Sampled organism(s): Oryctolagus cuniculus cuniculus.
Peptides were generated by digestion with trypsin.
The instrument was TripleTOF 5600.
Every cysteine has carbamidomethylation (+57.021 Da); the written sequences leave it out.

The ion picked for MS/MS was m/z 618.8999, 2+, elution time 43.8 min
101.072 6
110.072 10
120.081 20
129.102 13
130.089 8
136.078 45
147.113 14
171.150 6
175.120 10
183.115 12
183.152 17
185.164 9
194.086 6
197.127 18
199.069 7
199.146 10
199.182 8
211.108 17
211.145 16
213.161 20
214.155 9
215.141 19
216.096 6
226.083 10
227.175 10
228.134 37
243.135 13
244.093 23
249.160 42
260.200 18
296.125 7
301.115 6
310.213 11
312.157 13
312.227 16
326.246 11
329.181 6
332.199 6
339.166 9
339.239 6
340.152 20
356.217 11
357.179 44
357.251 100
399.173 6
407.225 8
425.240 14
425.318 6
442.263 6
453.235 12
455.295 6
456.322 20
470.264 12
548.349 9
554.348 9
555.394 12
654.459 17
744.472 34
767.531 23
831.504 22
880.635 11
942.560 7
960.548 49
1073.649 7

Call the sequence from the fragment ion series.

The 2+ precursor at m/z 618.8999 corresponds to a neutral mass of 1235.785 Da.

Reading the y ions from the C-terminus, with water plus a proton (19.018) as the start:
y1 147.113: +128.095 = K
y2 260.200: +113.087 = L/I
y3 357.251: +97.051 = P
y4 456.322: +99.071 = V
y5 555.394: +99.072 = V
y6 654.459: +99.065 = V
y7 767.531: +113.072 = L/I
What is left from the last y ion to MH+: 469.26 = an unresolved gap

b series (read from the N-terminus; start 1.007, a proton):
b2 228.134: +227.127 = a gap that may be A + R, or L/I + N, or Q + V (this step gives no order)
b3 357.179: +129.045 = E
b4 470.264: +113.085 = L/I

These singly charged ions give only part of the sequence: (227.127 Da)ELLVVVPLK. L is written for L/I.

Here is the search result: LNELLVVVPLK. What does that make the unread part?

The gap of 227.127 is LN, calculated 227.127.
Calculated mass 1235.785 Da; observed 1235.785 Da.

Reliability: 0.99
Marked peaks:
129.10  y1-H2O
130.09  y1-NH3
147.11  y1
211.11  b2-NH3
228.13  b2
260.20  y2
310.21  int(VPL)
312.23  int(LVV)
326.25  int(LLV)
329.18  a3
339.17  b3-H2O
339.24  y3-H2O
340.15  b3-NH3
356.22  int(ELL)
357.18  b3
357.25  y3
425.32  int(LLVV)
453.24  b4-NH3
456.32  y4
470.26  b4
555.39  y5
654.46  y6
767.53  y7
880.64  y8
1073.65  b10-NH3